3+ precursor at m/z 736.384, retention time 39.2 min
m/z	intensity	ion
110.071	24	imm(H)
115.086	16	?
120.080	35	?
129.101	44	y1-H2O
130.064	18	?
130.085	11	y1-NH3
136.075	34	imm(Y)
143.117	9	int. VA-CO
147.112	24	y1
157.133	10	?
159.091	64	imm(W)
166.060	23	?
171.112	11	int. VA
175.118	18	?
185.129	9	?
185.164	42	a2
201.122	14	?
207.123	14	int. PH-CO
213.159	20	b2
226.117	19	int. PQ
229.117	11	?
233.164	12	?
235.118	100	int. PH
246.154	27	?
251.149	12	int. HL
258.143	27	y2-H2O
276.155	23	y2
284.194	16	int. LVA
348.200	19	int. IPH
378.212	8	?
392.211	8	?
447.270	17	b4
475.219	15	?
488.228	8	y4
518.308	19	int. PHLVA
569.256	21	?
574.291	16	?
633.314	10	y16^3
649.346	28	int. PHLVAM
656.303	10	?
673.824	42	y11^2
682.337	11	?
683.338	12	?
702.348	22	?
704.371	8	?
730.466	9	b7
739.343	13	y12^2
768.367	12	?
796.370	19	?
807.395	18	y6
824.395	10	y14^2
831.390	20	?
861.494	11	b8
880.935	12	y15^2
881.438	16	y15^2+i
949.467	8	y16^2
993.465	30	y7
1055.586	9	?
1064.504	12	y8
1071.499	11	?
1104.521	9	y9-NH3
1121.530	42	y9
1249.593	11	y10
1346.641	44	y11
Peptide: VIPHLVAMPQGAWYRPDEK
How sure: near certain, 99%
Modified residues: none
Molecular formula: C102H155N27O26S
Monoisotopic mass: 2206.1357 Da
Explained intensity: 69%
Bonds covered: 14 of 18
Neutral mass: 2206.130 Da

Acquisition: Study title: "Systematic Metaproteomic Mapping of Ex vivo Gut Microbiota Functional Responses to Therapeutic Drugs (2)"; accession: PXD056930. Conditions of this sample: organism: human gut metagenome; material: feces (ex vivo cultured gut microbiota). The digesting enzyme was trypsin. These are HCD spectra acquired on Orbitrap Exploris 480.